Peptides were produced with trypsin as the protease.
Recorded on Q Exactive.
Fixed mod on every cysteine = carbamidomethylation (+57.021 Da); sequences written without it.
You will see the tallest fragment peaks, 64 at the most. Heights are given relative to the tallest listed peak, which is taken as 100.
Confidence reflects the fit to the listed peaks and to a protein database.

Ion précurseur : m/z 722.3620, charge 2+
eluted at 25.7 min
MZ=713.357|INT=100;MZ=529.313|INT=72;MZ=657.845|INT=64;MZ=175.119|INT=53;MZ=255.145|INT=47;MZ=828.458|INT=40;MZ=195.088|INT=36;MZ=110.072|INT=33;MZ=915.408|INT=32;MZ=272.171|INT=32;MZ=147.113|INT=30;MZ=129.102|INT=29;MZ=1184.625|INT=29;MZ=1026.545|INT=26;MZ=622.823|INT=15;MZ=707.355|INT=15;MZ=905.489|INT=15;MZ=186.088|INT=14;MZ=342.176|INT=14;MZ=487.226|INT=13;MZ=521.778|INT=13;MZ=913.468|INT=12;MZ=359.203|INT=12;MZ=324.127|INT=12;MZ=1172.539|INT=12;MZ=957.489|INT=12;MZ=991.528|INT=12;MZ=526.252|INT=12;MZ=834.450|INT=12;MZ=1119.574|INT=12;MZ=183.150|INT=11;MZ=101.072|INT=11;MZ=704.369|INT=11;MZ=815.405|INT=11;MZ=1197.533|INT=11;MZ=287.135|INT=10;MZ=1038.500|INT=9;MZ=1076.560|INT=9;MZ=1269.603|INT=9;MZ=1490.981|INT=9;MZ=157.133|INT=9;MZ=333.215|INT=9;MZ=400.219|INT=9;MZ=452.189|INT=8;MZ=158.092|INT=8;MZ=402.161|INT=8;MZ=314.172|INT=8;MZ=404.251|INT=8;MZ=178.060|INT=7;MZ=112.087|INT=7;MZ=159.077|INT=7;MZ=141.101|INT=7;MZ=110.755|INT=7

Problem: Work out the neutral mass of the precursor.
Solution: With 1.00728 as the proton mass, (m/z − 1.00728) × 2 = 1442.709 Da.

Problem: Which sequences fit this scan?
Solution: ESNREGLEGISPR
Reliability: almost certain

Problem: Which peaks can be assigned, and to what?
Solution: 175.12 y1; 272.17 y2; 359.20 y3; 529.31 y5; 828.46 y8; 957.49 y9; 657.85 y12++; 487.23 b4; 915.41 b8; 1172.54 b11; 1269.60 b12; 158.09 y1-NH3; 255.15 y2-NH3; 342.18 y3-NH3; 713.36 prec-H2O++; 112.09 Imm-R-NH3
Probable second peptide in the scan: LASEHATDTIASVK, charge 2, m/z 721.88; its peaks: 147.11 y1; 333.22 y3; 404.25 y4; 834.45 y8; 905.49 y9